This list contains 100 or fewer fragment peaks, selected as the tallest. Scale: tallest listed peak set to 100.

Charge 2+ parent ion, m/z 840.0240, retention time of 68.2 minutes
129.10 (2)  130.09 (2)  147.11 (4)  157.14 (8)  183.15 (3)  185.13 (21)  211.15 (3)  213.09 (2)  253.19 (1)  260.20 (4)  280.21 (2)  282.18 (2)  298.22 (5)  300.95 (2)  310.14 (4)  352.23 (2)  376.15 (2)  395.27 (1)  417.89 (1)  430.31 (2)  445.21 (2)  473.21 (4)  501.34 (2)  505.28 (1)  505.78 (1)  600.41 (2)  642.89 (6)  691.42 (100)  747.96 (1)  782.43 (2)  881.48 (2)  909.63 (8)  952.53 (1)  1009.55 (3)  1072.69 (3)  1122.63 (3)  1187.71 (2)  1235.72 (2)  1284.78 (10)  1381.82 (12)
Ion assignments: 147.11 y1, 260.20 y2, 430.31 y4, 501.34 y5, 600.41 y6, 909.63 y9, 1072.69 y10, 1187.71 y11, 1284.78 y12, 642.89 y12^2, 1381.82 y13, 691.42 y13^2, 747.96 y14^2, 185.13 b2, 298.22 b3, 395.27 b4, 129.10 y1-H2O, 130.09 y1-NH3, 280.21 b3-H2O, 157.14 a2, 183.15 internal LP-CO, 211.15 internal LP, 213.09 internal PD, 310.14 internal PPD, 376.15 internal PDY, 473.21 internal PPDY
Potential peptides:
1) AILPPDYPLVVAGLLK | high
Molecular formula: C82H135N17O20; Calculated monoisotopic mass: 1678.0069 Da; Mass error: +15.8 ppm; Matched intensity: 90%; Bond coverage: 11 of 15; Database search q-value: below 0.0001

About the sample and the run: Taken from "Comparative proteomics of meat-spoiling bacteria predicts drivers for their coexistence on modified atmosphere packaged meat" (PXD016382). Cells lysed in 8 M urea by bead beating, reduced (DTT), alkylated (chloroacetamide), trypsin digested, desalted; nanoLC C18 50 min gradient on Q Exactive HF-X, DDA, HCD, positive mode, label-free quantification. Sample details: material: bacterial cells; medium: meat simulation medium; time: exponential growth phase. Proteolysis was carried out with trypsin. Run on Q Exactive HF-X, fragmented with HCD.